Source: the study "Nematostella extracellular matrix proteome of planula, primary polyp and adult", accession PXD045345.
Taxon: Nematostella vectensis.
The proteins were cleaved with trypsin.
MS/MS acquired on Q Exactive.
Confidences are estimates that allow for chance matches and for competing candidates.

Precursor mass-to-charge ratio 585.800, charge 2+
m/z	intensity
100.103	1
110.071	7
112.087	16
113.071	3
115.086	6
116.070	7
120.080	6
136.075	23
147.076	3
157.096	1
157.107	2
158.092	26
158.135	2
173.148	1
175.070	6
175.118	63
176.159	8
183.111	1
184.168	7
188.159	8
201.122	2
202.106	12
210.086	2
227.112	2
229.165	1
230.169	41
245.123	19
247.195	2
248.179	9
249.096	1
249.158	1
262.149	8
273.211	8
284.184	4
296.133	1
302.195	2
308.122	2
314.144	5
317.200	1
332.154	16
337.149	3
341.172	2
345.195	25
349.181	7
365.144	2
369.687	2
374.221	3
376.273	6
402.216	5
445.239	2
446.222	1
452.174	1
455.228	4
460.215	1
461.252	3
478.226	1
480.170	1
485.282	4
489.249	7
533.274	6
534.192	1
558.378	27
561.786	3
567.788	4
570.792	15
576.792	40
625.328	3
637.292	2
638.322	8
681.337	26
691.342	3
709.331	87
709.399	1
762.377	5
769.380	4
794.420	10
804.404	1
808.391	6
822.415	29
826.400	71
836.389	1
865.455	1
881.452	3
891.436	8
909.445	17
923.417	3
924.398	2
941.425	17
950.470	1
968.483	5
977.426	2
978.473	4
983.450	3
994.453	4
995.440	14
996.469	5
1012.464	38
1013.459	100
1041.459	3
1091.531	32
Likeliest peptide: (tmt)-DGSGYISSR
Estimated probability: 99%
Elemental formula: C46[13C]4H80N13[15N]O18
Share of listed intensity explained: 58%
Backbone bonds with an ion: 8 of 8
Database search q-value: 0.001
From protein: Uncharacterized protein (NEMVEDRAFT_v1g233305, A7SK16)
Protein positions: 62-70
Taxon: Nematostella vectensis
Order not shown by the fragments: none
Peak assignments:
imm(R-NH3) 112.087
imm(Y) 136.075
internal-SS-CO 147.076
y1-H2O 157.107
y1-NH3 158.092
internal-SS 175.070
y1 175.118
internal-IS-H2O 183.111
internal-IS 201.122
cleaved tag 230.169
y2-NH3 245.123
y2 262.149
internal-SGY 308.122
a1 317.200
y3-NH3 332.154
b1 345.195
y3 349.181
internal-GSGY 365.144
a2 374.221
b2 402.216
y4-NH3 445.239
a3 461.252
b3 489.249
p-H2O(2+) 576.792
y5 625.328
a5 681.337
b5 709.331
y7 769.380
a6 794.420
b6-H2O 804.404
y8-H2O 808.391
b6 822.415
y8 826.400
a7 881.452
b7-H2O 891.436
b7 909.445
a8 968.483
b8-H2O 978.473
b8 996.469